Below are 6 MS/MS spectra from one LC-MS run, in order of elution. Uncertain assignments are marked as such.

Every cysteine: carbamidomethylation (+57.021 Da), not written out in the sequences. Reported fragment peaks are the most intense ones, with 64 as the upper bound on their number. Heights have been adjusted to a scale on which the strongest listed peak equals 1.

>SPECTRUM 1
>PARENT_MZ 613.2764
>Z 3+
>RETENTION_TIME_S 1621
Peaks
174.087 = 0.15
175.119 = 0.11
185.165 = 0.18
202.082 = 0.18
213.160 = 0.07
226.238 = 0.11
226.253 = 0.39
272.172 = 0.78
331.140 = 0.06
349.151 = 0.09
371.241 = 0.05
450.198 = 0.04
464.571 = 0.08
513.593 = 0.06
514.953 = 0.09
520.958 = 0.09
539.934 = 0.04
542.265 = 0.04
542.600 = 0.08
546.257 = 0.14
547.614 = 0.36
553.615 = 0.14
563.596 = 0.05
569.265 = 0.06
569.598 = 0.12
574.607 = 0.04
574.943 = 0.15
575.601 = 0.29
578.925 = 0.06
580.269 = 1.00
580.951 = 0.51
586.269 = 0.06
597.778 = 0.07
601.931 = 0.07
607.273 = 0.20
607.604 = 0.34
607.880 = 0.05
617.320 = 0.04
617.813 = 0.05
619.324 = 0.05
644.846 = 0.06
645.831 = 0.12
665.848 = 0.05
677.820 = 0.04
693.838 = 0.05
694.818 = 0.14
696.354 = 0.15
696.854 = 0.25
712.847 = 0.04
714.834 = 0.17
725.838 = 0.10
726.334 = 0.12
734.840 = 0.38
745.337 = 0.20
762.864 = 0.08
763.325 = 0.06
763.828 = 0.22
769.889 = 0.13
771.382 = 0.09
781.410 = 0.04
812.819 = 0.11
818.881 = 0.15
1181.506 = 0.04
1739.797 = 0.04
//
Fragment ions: a2 (174.087); y1 (175.119); b2 (202.082); y2 (272.172); b3-18 (331.140); b3 (349.151); b4 (450.198); y9(2+) (569.265); y10(2+) (597.778); prec-18(3+) (607.273); prec-17(3+) (607.604); y11-98(2+) (617.320); y12-98(2+) (645.831); y12(2+) (694.818); y13-98(2+) (696.354); y13-98(2+) M+1 (696.854); b14-98(2+) (734.840); y13(2+) (745.337); y14-98(2+) (769.889); y14(2+) (818.881)
Leading candidate: NSFTGHGMGDRPKT[Phospho]PR
Confidence in the match: 0.99

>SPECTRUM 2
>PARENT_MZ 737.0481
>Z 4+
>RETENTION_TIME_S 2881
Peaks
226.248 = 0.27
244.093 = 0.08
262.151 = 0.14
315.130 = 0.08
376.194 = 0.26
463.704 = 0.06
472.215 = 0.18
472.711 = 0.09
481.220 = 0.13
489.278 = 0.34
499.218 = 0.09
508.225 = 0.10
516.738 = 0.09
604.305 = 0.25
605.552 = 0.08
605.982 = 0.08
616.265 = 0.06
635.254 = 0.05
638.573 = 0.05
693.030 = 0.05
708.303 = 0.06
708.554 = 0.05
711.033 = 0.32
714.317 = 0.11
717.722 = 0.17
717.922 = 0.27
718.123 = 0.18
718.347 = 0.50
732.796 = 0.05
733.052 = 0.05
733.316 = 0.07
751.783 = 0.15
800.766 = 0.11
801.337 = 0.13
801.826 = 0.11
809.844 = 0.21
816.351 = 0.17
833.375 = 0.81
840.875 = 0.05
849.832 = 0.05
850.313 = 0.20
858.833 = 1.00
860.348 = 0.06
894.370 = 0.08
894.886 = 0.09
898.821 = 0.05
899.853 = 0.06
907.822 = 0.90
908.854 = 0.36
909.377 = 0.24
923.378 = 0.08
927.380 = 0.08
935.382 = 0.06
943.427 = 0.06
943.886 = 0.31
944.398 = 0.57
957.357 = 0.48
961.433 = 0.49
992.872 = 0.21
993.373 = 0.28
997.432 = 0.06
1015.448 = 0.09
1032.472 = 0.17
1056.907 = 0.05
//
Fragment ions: internal-EN (244.093); y2 (262.151); internal-AQD (315.130); y3 (376.194); y8-18(2+) (472.215); y8-17(2+) (472.711); y8(2+) (481.220); y4 (489.278); y9-17(2+) (508.225); y9(2+) (516.738); y5 (604.305); b15(3+) (605.552); b5-98 (635.254); b16(3+) (638.573); y6 (718.347); prec-17(4+) (732.796); prec-17(4+) M+1 (733.052); b13-98(2+) (751.783); y7-17 (816.351); y7 (833.375); b14(2+) (850.313); b15-98(2+) (858.833); b15-18(2+) (898.821); b15(2+) (907.822); y8-18 (943.427); b17-98(2+) (943.886); y8-17 (944.398); b16(2+) (957.357); y8 (961.433); b17(2+) (992.872); b17(2+) M+1 (993.373); y9-17 (1015.448); y9 (1032.472); b18(2+) (1056.907)
Leading candidate: S[Phospho]RS[Phospho]LENDNGSHENVDVAQDNDLNSR
Confidence in the match: 0.55
Alternatives: SRS[Phospho]LENDNGS[Phospho]HENVDVAQDNDLNSR 0.35; S[Phospho]RSLENDNGS[Phospho]HENVDVAQDNDLNSR 0.05
The fragments leave the site open.

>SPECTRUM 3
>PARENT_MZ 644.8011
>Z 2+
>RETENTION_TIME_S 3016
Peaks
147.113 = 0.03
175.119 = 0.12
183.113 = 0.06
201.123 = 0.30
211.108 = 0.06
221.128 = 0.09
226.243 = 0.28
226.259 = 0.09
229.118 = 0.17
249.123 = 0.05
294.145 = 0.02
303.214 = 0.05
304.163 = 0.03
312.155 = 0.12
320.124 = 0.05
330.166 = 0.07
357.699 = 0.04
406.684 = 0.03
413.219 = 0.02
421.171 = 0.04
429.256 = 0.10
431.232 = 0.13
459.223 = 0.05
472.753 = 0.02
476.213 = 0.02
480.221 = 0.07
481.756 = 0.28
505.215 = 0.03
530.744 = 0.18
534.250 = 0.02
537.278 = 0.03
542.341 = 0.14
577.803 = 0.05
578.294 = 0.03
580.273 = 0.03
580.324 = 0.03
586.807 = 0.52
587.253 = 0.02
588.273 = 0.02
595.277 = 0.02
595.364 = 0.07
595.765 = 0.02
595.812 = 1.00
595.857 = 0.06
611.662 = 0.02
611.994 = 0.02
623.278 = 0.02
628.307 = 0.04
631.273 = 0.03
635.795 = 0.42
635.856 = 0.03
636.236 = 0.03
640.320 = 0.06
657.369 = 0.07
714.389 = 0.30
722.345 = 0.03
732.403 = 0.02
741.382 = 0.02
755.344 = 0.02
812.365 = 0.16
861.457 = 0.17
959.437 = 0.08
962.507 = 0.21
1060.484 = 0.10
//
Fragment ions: y1 (175.119); a2 (201.123); b2-18 (211.108); internal-TF-28 (221.128); b2 (229.118); internal-TF (249.123); y2 (303.214); b3-18 (312.155); internal-FGD (320.124); b3 (330.166); y7-98(2+) (357.699); y7(2+) (406.684); internal-TFGD (421.171); y4-98 (429.256); y8-98(2+) (431.232); b4-18 (459.223); y8(2+) (480.221); y9-98(2+) (481.756); y9(2+) (530.744); y5-98 (542.341); y10(2+) (580.273); prec-98(2+) (595.812); b6-18 (631.273); prec-18(2+) (635.795); y5 (640.320); y6-98 (657.369); y7-98 (714.389); y6 (755.344); y7 (812.365); y8-98 (861.457); y8 (959.437); y9-98 (962.507); y9 (1060.484)
Leading candidate: EVTFGDLGS[Phospho]KR
Confidence in the match: 0.99

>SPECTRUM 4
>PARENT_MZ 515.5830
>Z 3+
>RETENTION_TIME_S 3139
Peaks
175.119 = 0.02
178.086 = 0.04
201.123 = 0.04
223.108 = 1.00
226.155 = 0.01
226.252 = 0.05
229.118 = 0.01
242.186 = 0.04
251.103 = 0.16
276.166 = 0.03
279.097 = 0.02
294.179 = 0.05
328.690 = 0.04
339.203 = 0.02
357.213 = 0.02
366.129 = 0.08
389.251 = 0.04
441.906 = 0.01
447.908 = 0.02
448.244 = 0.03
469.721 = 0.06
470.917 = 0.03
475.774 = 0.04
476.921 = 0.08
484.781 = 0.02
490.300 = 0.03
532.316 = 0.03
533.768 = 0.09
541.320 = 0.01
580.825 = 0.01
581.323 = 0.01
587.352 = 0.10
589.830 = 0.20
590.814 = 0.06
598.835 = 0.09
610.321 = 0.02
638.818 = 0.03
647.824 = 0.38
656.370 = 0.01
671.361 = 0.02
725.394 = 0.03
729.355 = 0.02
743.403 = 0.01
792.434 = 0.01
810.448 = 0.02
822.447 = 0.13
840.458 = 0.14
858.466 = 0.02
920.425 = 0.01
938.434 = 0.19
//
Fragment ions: y1 (175.119); internal-DL-28 (201.123); a2 (223.108); internal-KP (226.155); internal-DL (229.118); internal-LK (242.186); b2 (251.103); y2 (276.166); internal-YD (279.097); y5(2+) (294.179); y6-98(2+) (328.690); internal-DLK (357.213); b3 (366.129); y3 (389.251); y8(2+) (469.721); y9-98(2+) (484.781); y4 (490.300); y9(2+) (533.768); y10-98(2+) (541.320); y5 (587.352); y11-98(2+) (598.835); y11-18(2+) (638.818); y11(2+) (647.824); y6-98 (656.370); y12(2+) (729.355); y7-98 (743.403); y8-98 (840.458); y8-18 (920.425); y8 (938.434)
Leading candidate: SYDLKPSS[Phospho]PTLTR
Confidence in the match: 0.98

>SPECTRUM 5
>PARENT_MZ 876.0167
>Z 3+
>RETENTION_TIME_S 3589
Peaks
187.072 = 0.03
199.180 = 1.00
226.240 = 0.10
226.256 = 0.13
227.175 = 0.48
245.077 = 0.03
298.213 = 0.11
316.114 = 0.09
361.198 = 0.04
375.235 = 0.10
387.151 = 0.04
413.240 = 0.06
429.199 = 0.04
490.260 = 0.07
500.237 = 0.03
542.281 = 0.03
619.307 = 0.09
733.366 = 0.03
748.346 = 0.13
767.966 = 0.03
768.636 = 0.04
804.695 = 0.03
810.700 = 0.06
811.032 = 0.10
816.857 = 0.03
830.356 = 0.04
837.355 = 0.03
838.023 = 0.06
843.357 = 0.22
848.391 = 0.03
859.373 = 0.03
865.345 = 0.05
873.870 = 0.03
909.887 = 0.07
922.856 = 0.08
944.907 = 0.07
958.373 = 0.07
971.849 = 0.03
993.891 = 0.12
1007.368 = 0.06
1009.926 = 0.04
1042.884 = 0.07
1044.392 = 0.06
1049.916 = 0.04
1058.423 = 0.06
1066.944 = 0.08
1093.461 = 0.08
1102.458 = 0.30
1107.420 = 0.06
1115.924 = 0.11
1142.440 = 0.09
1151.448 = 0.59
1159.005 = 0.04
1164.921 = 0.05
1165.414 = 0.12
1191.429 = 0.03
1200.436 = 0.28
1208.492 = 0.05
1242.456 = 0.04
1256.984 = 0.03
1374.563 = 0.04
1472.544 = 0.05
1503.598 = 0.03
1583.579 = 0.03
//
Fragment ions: internal-AD (187.072); a2 (199.180); b2 (227.175); internal-DE (245.077); b3 (298.213); internal-ADE (316.114); y3 (375.235); internal-ADEA (387.151); b4 (413.240); internal-IADE (429.199); y4 (490.260); b5 (542.281); y5 (619.307); y6 (748.346); prec-98(3+) (843.357); y7-18 (859.373); y14-98(2+) (865.345); y15-98(2+) (922.856); y16-98(2+) (958.373); y15(2+) (971.849); y17-98(2+) (993.891); y16(2+) (1007.368); y17(2+) (1042.884); y8 (1044.392); y18-98(2+) (1058.423); y18(2+) (1107.420); y19-98(2+) (1115.924); y20-98(2+) (1151.448); y19(2+) (1164.921); y19(2+) M+1 (1165.414); y20-18(2+) (1191.429); y20(2+) (1200.436); y10-98 (1242.456); y21(2+) (1256.984); y12-98 (1472.544)
Leading candidate: LIADEAADKETES[Phospho]ES[Phospho]EEEDSLR
Confidence in the match: 0.90
Alternatives: LIADEAADKET[Phospho]ESES[Phospho]EEEDSLR 0.05
The fragments leave the site open.

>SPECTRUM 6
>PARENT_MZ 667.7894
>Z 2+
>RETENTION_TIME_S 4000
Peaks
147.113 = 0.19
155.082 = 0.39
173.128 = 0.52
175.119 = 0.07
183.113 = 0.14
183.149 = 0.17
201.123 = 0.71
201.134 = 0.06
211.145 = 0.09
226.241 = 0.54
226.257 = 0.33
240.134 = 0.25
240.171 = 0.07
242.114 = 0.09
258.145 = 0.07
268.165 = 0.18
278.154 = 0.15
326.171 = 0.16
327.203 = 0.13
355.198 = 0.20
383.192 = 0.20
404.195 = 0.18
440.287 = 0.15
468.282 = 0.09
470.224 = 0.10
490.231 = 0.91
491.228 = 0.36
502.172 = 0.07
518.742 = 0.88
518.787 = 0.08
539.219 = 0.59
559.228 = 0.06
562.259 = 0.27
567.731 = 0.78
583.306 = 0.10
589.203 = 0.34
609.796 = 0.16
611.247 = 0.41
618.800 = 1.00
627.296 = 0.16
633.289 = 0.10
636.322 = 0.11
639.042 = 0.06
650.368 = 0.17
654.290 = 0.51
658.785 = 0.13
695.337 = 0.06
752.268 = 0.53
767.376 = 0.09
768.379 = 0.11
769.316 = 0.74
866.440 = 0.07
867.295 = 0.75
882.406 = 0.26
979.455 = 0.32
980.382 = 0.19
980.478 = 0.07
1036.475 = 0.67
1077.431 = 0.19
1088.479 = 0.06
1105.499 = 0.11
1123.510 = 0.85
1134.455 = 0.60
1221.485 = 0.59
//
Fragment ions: y1 (147.113); internal-GP (155.082); a2 (173.128); b2-18 (183.113); internal-PL-28 (183.149); b2 (201.123); internal-PL (211.145); b3-18 (240.134); internal-SGP (242.114); b3 (258.145); internal-GPL (268.165); y2 (278.154); internal-PLD (326.171); a4 (327.203); b4 (355.198); internal-GPLD (383.192); y4-98 (404.195); a5 (440.287); b5 (468.282); y9-98(2+) (490.231); y5-98 (491.228); y4 (502.172); y10-98(2+) (518.742); y9(2+) (539.219); y11-98(2+) (562.259); y10(2+) (567.731); b6 (583.306); y5 (589.203); y11(2+) (611.247); prec-98(2+) (618.800); internal-PLDYSG (633.289); y6-98 (654.290); prec-18(2+) (658.785); y6 (752.268); y7-98 (769.316); y7 (867.295); y8-98 (882.406); y9-98 (979.455); y8 (980.382); y10-98 (1036.475); y9 (1077.431); y11-98 (1123.510); y10 (1134.455); y11 (1221.485)
Leading candidate: ISGPLDYSGS[Phospho]MK
Confidence in the match: 0.98

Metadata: Source species: Arabidopsis thaliana. Sample conditions: strain: Col-0; genotype: wild type; material: root; treatment: abscisic acid (ABA); dose: 50 µM; time: 0 min; extract: phosphopeptide enrichment (HAMMOC). Digestion: trypsin. Peptides were fragmented with HCD and the spectra were recorded on Q Exactive.